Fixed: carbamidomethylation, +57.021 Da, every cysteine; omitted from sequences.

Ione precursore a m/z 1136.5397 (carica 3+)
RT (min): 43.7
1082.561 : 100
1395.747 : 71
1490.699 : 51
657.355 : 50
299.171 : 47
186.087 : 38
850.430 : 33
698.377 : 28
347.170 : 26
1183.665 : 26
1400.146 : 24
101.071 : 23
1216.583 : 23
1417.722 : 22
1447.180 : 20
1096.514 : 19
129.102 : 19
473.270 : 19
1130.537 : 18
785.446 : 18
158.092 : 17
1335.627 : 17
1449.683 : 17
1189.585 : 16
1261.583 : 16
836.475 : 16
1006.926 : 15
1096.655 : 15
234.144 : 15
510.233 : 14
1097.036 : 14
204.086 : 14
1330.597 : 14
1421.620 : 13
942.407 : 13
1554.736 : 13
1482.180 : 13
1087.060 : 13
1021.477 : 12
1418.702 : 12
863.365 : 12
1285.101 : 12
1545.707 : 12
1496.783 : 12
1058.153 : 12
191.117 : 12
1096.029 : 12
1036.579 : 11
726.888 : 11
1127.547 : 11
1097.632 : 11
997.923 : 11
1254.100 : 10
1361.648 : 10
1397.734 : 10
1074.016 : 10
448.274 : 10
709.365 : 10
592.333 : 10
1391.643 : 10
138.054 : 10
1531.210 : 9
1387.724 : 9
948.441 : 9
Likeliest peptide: no reliable match

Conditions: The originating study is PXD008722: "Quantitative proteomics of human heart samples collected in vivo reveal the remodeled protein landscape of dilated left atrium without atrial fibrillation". The sample material stems from Homo sapiens. Proteolysis was carried out with trypsin. Instrument: Q Exactive (fragmentation by HCD).